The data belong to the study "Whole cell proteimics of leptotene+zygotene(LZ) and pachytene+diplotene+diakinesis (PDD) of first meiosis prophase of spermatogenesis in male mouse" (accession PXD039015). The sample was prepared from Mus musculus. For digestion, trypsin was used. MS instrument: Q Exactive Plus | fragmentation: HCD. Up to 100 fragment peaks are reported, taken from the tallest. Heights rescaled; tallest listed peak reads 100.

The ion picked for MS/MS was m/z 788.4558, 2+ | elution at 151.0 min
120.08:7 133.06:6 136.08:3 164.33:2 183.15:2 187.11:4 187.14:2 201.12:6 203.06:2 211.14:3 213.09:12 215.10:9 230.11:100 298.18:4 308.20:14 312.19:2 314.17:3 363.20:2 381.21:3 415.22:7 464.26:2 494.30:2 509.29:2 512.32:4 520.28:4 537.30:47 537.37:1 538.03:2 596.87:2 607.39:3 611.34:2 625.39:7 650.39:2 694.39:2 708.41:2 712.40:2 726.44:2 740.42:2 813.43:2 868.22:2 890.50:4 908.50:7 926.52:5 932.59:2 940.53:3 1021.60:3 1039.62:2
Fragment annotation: y1 +N 133.06; y2 +P 230.11; y5 +PPI 537.30; y6 +L 650.39; b2 +DV 215.10; b3 +V 314.17; b4 +T 415.22; b8 813.43; b9 +L 926.52; y2-17 213.09; y5-17 520.28; b9-18 908.50; b10-18 1021.60; a2 187.11; int. PL-28 183.15; int. VT 201.12; int. PL 211.14; int. VTP 298.18; int. LPP 308.20; int. PLSTLL 625.39
First choice: DVVTPLSTLLPPIPN 99%
Modified residues: none
Theoretical neutral mass: 1574.8920 Da
Precursor error: +3.2 ppm
Share of listed intensity explained: 79%
Cleavages seen: 8 of 14
Taxon: Mus musculus
Cleavage: one end was not made by the enzyme
Order not shown by the fragments: D1-V2, P5-T8, P11-I13